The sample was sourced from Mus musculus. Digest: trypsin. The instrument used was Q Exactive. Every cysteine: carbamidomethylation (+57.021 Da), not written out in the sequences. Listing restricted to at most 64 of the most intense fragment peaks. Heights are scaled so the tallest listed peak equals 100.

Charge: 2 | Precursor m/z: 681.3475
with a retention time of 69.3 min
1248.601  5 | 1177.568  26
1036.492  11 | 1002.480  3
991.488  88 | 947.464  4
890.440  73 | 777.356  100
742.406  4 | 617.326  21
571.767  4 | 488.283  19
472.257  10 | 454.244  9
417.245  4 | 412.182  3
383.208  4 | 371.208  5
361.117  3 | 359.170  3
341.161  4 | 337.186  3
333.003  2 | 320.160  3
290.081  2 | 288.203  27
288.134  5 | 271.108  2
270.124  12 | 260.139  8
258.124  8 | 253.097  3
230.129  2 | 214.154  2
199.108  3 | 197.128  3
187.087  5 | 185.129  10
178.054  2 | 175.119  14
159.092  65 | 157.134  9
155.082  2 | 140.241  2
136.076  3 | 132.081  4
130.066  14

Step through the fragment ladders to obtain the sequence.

For precursor m/z 681.3475 and charge 2+: neutral mass 1360.680 Da.

y series, C-terminal residue first, counted from water plus a proton (19.018):
y1 175.119: +156.101 = R
y2 288.203: +113.084 = L/I
y3 417.245: +129.042 = E
y4 488.283: +71.038 = A
y5 617.326: +129.043 = E
y6 777.356: +160.030 = C(+57.02)
y7 890.440: +113.084 = L/I
y8 991.488: +101.048 = T
y9 1177.568: +186.080 = W
y10 1248.601: +71.033 = A
Last y ion to MH+: 113.09 = L/I

The b series goes from the N-terminus, and its starting value is a proton (1.007):
b2 185.129: +184.122 = a gap that may be A + L/I (this step gives no order)
b3 371.208: +186.079 = W
b4 472.257: +101.049 = T

The sequence assigned to this spectrum is LAWTICEAELR, and its computed mass is 1360.681 Da. The masses do not tell L from I, so that choice is not read from the ladders.

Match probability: 0.99
Marked peaks: 157.134 = a2+; 159.092 = W immonium; 175.119 = y1+; 185.129 = b2+; 230.129 = int AW-CO; 258.124 = int AW; 260.139 = int WT-CO; 270.124 = int WT-H2O; 288.134 = int WT; 288.203 = y2+; 290.081 = int CE; 341.161 = int AWT-H2O; 359.170 = int AWT; 361.117 = int CEA; 371.208 = b3+; 417.245 = y3+; 454.244 = b4-H2O+; 472.257 = b4+; 488.283 = y4+; 617.326 = y5+; 777.356 = y6+; 890.440 = y7+; 991.488 = y8+; 1177.568 = y9+; 1248.601 = y10+